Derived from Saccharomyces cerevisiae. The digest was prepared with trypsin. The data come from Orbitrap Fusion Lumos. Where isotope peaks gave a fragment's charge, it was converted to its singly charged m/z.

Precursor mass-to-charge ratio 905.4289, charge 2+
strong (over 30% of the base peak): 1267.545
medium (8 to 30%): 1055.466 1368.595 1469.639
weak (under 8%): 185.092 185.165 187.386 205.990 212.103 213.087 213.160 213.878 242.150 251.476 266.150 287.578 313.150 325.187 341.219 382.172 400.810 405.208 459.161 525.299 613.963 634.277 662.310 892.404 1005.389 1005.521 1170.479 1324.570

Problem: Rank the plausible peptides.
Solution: VLQTTPDYTEQETER
Reliability: 99%

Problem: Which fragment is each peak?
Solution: y3 405.208; y5 662.310; y7 892.404; y8 1055.466; y10 1267.545; y10^2 634.277; y11 1368.595; y12 1469.639; b2 213.160; b3 341.219; b5-H2O 525.299; a2 185.165; int. PD-CO 185.092; int. PD 213.087; int. LQ 242.150